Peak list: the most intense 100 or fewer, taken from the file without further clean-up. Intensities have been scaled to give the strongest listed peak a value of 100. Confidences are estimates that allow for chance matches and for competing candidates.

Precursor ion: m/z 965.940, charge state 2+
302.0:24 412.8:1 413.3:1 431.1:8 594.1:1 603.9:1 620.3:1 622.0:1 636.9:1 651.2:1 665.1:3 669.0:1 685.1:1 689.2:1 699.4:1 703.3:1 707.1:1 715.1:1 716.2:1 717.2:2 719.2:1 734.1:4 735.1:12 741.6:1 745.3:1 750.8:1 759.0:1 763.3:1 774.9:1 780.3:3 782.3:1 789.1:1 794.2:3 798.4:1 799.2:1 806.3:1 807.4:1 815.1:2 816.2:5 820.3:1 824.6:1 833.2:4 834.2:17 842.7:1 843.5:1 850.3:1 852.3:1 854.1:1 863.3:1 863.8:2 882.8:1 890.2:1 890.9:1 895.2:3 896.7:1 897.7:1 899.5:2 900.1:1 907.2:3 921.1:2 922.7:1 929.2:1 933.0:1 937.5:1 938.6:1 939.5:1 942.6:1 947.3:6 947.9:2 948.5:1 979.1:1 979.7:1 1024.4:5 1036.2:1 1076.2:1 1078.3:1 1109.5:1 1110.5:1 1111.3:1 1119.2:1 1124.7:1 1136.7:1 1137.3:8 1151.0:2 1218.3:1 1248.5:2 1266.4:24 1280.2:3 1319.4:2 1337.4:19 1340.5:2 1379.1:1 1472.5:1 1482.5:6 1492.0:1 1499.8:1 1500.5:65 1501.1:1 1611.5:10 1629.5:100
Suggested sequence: EATHIVEDELEAYEPW
Probability correct: 0.99
Modifications: none
Formula: C87H123N19O31
Calculated monoisotopic mass: 1929.8632 Da
Share of listed intensity explained: 72%
Bond coverage: 10 of 15
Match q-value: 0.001
Protein match: GMP synthase [glutamine-hydrolyzing] subunit B (guaAB, Q9HP33)
Protein positions: 211-226
Observed mass: 1929.865 Da
Order not fixed by the main ion series: E1-T3, H4-V6, E14-P15
Interpreted peaks: y2 or b3 (302.0); y3 (431.1); y5 (665.1); b7 (780.3); y6 (794.2); b15^2+ (863.8); b8 (895.2); y7 (907.2); b9 (1024.4); b10 (1137.3); b11-H2O (1248.5); b11 (1266.4); y10 (1280.2); b12-H2O (1319.4); b12 (1337.4); b13-H2O (1482.5); b13 (1500.5); b14-H2O (1611.5); y13 (1629.5)

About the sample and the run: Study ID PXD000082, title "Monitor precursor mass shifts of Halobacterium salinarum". The study's record names Halobacterium salinarum and Homo sapiens. Sample details: strain: NRC-1; material: gas vesicle-depleted cell lysate; medium: complex Halobacterium medium with trace metals (CM+). Protease used: trypsin. Instrument used: LTQ Orbitrap. Fragmentation used: CID. Fragments were measured at unit resolution, so match them within 0.5 m/z.